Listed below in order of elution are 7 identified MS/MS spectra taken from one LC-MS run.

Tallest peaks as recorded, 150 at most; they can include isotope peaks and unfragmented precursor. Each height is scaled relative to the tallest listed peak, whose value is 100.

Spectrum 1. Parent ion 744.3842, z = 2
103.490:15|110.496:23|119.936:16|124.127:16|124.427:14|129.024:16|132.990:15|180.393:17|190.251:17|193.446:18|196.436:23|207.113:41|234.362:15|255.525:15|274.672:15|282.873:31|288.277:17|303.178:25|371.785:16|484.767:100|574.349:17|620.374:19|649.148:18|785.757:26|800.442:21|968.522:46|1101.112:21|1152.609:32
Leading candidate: SFTPSPAGQQAIAGR, 90%
Chemical formula: C64H102N20O21
Matched intensity: 40%
Cleavages seen: 4 of 14
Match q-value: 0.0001
Precursor neutral mass: 1486.754 Da
Ion assignments:
a2: 207.113
y3: 303.178
y10(2+): 484.767
y8: 800.442
y10: 968.522
y12: 1152.609

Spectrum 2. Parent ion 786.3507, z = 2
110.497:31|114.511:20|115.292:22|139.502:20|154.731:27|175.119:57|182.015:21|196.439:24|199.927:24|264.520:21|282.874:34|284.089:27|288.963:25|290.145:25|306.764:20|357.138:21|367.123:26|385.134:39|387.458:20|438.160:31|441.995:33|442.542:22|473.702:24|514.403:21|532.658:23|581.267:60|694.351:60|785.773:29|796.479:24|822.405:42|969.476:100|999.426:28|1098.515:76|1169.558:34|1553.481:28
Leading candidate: EGDTAEFQLQYDR, 99%
Chemical formula: C67H98N18O26
Matched intensity: 46%
Cleavages seen: 8 of 12
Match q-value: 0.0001
Precursor neutral mass: 1570.687 Da
Ion assignments:
y1: 175.119
b3-H2O: 284.089
y2: 290.145
b4-H2O: 385.134
y4: 581.267
y5: 694.351
y6: 822.405
y7: 969.476
y8: 1098.515
y9: 1169.558

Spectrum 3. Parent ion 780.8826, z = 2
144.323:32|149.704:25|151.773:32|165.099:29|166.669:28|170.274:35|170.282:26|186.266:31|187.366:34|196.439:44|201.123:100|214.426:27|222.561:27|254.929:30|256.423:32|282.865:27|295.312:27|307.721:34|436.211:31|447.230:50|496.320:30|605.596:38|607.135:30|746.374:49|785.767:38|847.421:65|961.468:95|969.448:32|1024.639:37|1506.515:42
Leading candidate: DISGNLNTLADSNAR, 90%
Chemical formula: C62H105N21O26
Matched intensity: 31%
Cleavages seen: 4 of 14
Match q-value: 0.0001
Precursor neutral mass: 1559.751 Da
Ion assignments:
a2: 201.123
y4: 447.230
y7: 746.374
y8: 847.421
y9: 961.468

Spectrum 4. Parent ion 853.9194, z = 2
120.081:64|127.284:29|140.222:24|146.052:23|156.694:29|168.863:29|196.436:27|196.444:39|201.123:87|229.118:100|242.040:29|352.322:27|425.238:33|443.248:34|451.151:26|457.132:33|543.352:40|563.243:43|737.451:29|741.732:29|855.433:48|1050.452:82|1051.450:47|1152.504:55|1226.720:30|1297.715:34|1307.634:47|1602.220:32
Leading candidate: VELTITPDFQWDDK, 90%
Chemical formula: C78H115N17O26
Matched intensity: 43%
Cleavages seen: 4 of 13
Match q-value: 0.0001
Precursor neutral mass: 1705.824 Da
Ion assignments:
immonium F: 120.081
a2: 201.123
b2: 229.118
b4-H2O: 425.238
b4: 443.248
y4: 563.243
y8: 1050.452
y8 13C: 1051.450

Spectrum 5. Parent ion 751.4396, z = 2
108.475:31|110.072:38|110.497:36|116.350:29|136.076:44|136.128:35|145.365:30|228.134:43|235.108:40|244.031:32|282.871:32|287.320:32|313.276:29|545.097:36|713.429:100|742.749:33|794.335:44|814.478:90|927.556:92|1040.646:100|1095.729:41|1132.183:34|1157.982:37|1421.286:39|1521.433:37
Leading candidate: YAVQLLTPASLLGR, 90%
Chemical formula: C69H116N18O19
Matched intensity: 45%
Cleavages seen: 5 of 13
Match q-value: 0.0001
Precursor neutral mass: 1500.865 Da
Ion assignments:
immonium Y: 136.076
int. VQ: 228.134
b2: 235.108
y7: 713.429
y8: 814.478
y9: 927.556
y10: 1040.646

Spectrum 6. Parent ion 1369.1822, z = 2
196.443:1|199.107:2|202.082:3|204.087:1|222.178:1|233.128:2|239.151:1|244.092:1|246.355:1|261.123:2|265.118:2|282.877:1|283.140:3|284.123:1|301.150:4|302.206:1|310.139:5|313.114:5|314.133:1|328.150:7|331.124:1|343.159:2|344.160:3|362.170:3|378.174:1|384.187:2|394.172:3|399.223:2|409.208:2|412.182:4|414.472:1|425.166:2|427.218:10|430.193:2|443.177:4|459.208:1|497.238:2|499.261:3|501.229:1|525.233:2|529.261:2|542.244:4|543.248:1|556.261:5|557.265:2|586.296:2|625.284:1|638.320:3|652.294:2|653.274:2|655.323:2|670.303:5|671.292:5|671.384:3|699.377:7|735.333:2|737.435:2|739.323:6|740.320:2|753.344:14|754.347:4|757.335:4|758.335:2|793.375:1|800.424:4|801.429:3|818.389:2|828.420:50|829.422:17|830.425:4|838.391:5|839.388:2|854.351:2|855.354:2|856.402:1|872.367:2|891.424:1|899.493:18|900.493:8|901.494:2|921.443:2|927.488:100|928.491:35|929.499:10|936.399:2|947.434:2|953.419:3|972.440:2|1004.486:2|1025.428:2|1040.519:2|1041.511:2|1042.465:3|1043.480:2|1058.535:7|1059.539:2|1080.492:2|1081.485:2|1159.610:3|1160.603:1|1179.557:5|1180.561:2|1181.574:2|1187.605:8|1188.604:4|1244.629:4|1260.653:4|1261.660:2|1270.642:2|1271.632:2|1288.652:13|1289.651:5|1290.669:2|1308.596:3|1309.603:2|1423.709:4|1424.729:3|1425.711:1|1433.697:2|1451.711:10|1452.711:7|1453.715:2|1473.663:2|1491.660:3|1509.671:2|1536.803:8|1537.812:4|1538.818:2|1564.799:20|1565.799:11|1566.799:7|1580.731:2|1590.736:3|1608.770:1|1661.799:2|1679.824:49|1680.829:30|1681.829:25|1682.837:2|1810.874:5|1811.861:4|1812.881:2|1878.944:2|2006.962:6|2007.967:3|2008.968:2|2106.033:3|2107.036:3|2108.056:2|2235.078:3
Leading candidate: VRNESLEVPYTYLDPTEVENSVAI, 99%
Chemical formula: C121H189N29O43
Matched intensity: 80%
Cleavages seen: 14 of 23
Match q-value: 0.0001
Precursor neutral mass: 2736.350 Da
Ion assignments:
int. PT: 199.107
int. NS: 202.082
int. PY-CO: 233.128
b2-NH3: 239.151
int. NE: 244.092
int. PY: 261.123
int. YT: 265.118
int. NSV-H2O: 283.140
int. NSV: 301.150
y3: 302.206
int. PTE-H2O: 310.139
int. NES-H2O: 313.114
int. DPT: 314.133
int. PTE: 328.150
int. NES: 331.124
int. VEN: 343.159
int. PYT-H2O: 344.160
int. PYT: 362.170
int. LDPT: 427.218
int. VENS: 430.193
int. DPTE: 443.177
int. ESLE: 459.208
b4: 499.261
int. PYTY: 525.233
int. PTEVE: 556.261
int. PTEVE 13C: 557.265
b5: 586.296
int. PYTYL: 638.320
int. PTEVEN: 670.303
a6: 671.384
b6: 699.377
int. PYTYLD: 753.344
int. PYTYLD 13C: 754.347
a7: 800.424
a7 13C: 801.429
b7: 828.420
b7 13C: 829.422
b7 13C2: 830.425
a8: 899.493
a8 13C: 900.493
a8 13C2: 901.494
b8: 927.488
b8 13C: 928.491
b8 13C2: 929.499
y10-H2O: 1040.519
y10-NH3: 1041.511
y10: 1058.535
y10 13C: 1059.539
a10: 1159.610
a10 13C: 1160.603
b10: 1187.605
b10 13C: 1188.604
a11: 1260.653
a11 13C: 1261.660
b11-H2O: 1270.642
b11: 1288.652
b11 13C: 1289.651
b12-H2O: 1433.697
b12: 1451.711
b12 13C: 1452.711
b12 13C2: 1453.715
a13: 1536.803
a13 13C: 1537.812
a13 13C2: 1538.818
b13: 1564.799
b13 13C: 1565.799
b13 13C2: 1566.799
b14: 1679.824
b14 13C: 1680.829
b14 13C2: 1681.829
b14 13C3: 1682.837
y16: 1810.874
b17: 2006.962
b17 13C: 2007.967
b17 13C2: 2008.968
b18: 2106.033
b18 13C: 2107.036
b18 13C2: 2108.056
b19: 2235.078

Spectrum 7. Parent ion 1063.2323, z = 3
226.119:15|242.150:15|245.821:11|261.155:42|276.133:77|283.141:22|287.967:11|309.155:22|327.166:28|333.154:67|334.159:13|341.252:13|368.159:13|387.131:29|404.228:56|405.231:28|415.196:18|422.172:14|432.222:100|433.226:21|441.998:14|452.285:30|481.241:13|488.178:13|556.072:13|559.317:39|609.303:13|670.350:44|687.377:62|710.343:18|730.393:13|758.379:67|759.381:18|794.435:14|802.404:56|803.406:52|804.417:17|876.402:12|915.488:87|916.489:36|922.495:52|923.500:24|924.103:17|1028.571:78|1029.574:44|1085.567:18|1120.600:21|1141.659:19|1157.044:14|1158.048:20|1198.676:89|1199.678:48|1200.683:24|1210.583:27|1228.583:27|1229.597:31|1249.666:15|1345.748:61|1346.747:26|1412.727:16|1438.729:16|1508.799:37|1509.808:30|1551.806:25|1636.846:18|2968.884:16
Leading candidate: FQGVPTQPGQTSPLLQYFGILLDQGQLNK, 99%
Chemical formula: C146H227N37O43
Matched intensity: 80%
Cleavages seen: 17 of 28
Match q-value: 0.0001
Precursor neutral mass: 3186.675 Da
Ion assignments:
int. QP: 226.119
int. LQ: 242.150
y2: 261.155
b2: 276.133
int. QPG: 283.141
int. PTQ-H2O: 309.155
int. PTQ: 327.166
b3: 333.154
b3 13C: 334.159
int. YFG: 368.159
a4: 404.228
a4 13C: 405.231
b4-NH3: 415.196
b4: 432.222
b4 13C: 433.226
int. PLLQ: 452.285
int. YFGI: 481.241
y5: 559.317
y6-NH3: 670.350
y6: 687.377
b7: 758.379
b7 13C: 759.381
y7: 802.404
y7 13C: 803.406
y8: 915.488
y8 13C: 916.489
y9: 1028.571
y9 13C: 1029.574
y10: 1141.659
y11: 1198.676
y11 13C: 1199.678
y11 13C2: 1200.683
b12-H2O: 1210.583
b12: 1228.583
b12 13C: 1229.597
y12: 1345.748
y12 13C: 1346.747
b14: 1438.729
y13: 1508.799
y13 13C: 1509.808
b15: 1551.806
y14: 1636.846

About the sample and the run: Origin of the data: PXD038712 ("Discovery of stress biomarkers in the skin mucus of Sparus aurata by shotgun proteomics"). Material from Sparus aurata was analysed. The protease used was trypsin. The mass spectrometer used for acquisition was Q Exactive.